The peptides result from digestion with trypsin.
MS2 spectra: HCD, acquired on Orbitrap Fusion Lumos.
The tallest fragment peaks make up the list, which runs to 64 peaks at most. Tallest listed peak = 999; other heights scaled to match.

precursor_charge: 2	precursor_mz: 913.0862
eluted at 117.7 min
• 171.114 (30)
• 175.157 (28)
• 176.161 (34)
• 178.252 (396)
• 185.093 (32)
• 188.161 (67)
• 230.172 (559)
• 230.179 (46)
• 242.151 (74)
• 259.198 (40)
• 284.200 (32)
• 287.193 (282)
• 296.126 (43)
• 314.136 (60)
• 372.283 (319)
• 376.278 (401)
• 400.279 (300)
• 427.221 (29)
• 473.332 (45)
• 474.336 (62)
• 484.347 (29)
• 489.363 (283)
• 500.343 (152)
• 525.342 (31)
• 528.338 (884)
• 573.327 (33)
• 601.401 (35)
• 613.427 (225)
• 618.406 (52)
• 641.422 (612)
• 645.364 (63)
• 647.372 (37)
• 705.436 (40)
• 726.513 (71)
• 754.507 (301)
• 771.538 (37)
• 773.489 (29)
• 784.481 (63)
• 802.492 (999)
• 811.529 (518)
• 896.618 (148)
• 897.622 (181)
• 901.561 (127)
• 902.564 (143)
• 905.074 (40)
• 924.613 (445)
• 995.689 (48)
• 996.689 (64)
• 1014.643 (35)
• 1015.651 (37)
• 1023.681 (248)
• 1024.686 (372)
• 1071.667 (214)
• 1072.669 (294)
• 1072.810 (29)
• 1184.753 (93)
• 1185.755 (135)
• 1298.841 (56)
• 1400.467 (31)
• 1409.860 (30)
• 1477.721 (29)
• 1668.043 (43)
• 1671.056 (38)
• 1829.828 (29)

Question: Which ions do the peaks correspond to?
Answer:
376.28	y1 +K[TMT6plex]
489.36	y2 +L
618.41	y3 +E
705.44	y4 +S
802.49	y5 +P
901.56	y6 +V
1014.64	y7 +L
1071.67	y8 +G
1184.75	y9 +I
287.19	b1 +[TMT6plex]-G
400.28	b2 +I
528.34	b3 +Q
641.42	b4 +L
754.51	b5 +I
811.53	b6 +G
924.61	b7 +L
1023.68	b8 +V
784.48	y5-H2O
259.20	a1
372.28	a2
500.34	a3
613.43	a4
726.51	a5
896.62	a7
995.69	a8
171.11	internal IG
185.09	internal PS
242.15	internal IQ
284.20	internal LIG
296.13	internal PSE-H2O
314.14	internal PSE
427.22	internal PSEL
230.17	intact tag
902.56	y6 iso1
1015.65	y7 iso1
1185.76	y9 iso1

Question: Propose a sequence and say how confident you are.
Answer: [TMT6plex]-GIQLIGLVPSELK[TMT6plex]
Confidence: 99%

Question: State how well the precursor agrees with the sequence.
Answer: Error +4.8 ppm vs. calculated m/z 913.0818.